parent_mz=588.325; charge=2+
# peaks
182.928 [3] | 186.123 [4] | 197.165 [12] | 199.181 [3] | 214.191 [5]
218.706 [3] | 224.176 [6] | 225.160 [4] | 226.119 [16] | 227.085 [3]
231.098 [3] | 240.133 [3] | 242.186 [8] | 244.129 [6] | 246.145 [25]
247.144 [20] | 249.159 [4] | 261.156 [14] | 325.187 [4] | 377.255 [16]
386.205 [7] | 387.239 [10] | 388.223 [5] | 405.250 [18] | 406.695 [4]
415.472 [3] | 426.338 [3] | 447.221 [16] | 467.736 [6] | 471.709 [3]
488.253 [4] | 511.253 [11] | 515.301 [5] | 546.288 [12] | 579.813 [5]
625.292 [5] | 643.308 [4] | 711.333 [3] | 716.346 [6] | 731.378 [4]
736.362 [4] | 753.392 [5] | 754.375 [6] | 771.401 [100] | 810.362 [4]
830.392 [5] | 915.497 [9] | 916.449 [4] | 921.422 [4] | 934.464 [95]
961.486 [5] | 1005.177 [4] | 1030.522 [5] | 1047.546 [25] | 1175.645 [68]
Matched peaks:
214.191  a(2)
224.176  b(2)-H2O
225.160  b(2)-NH3
226.119  internal PQ
242.186  b(2)
244.129  y(2)-NH3
261.156  y(2)
325.187  internal PQV
377.255  a(3)
386.205  y(7)(2+)
387.239  b(3)-H2O
388.223  b(3)-NH3
405.250  b(3)
447.221  y(4)
467.736  y(8)(2+)
488.253  internal YPQV
511.253  internal PQVGE
546.288  y(5)
579.813  p-NH3(2+)
625.292  internal PQVGEN
753.392  y(7)-H2O
754.375  y(7)-NH3
771.401  y(7)
915.497  b(8)
916.449  y(8)-H2O
934.464  y(8)
1030.522  y(9)-NH3
1047.546  y(9)
1175.645  p
Sequences that fit:
* KIYPQVGENK 99%
Modified residues: none
Calculated mass: 1174.6346 Da
Matched intensity: 78%
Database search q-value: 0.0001
Protein match: Hydroxyacylglutathione hydrolase, cytoplasmic isozyme (GLO2, Q05584)
Species: Saccharomyces cerevisiae
Neutral mass: 1174.635 Da
Order not fixed by the main ion series: P4-Q5, G7-E8, N9-K10

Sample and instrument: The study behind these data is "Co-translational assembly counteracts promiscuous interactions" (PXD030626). Organism: Saccharomyces cerevisiae. Conditions of this sample: material: affinity pull-down eluate. Enzyme: trypsin. Measured on Orbitrap Fusion Lumos. These are deconvoluted peaks, so an ion of higher charge, the precursor included, can appear at its 1+ m/z.